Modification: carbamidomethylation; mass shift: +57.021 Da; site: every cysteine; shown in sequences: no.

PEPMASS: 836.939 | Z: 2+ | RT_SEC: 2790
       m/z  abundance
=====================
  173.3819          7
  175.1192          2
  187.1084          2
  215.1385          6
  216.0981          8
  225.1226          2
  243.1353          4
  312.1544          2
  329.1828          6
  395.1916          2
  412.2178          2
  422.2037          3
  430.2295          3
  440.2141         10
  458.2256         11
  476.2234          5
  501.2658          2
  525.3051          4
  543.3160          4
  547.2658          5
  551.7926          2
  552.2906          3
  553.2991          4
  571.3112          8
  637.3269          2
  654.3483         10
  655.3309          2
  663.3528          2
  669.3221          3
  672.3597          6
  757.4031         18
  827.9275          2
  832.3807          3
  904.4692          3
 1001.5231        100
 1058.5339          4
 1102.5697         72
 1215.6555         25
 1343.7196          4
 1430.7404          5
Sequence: ELSQITPFPIAWDR
Chance of being right: 99%
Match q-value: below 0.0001 | From protein: Bacterial extracellular solute-binding protein (FEAC_09250, A0A0D8FVB3) | Protein positions: 186-199 | Precursor neutral mass: 1671.863 Da | Peptide ends: one end was not made by the enzyme | Order taken from the database: E1-L2, P9-I10, W12-D13
Assignments: 175.1192 = y1, 215.1385 = a2, 216.0981 = internal-SQ, 225.1226 = b2-H2O, 243.1353 = b2, 312.1544 = b3-H2O, 329.1828 = internal-LSQ, 430.2295 = a4, 440.2141 = b4-H2O, 458.2256 = b4, 476.2234 = y3, 501.2658 = y8^2, 543.3160 = a5, 547.2658 = y4, 551.7926 = y9^2, 552.2906 = y9^2 isotope, 553.2991 = b5-H2O, 571.3112 = b5, 654.3483 = b6-H2O, 655.3309 = b6-NH3, 663.3528 = y11-H2O^2, 672.3597 = b6, 757.4031 = y6, 827.9275 = p-H2O^2, 904.4692 = y7, 1001.5231 = y8, 1102.5697 = y9, 1215.6555 = y10, 1343.7196 = y11, 1430.7404 = y12

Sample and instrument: The sample originates from Ferrimicrobium acidiphilum DSM 19497. Experimental condition: strain: DSM 19497; material: cells. The protease here was trypsin. Data were collected with HCD fragmentation on Orbitrap Fusion.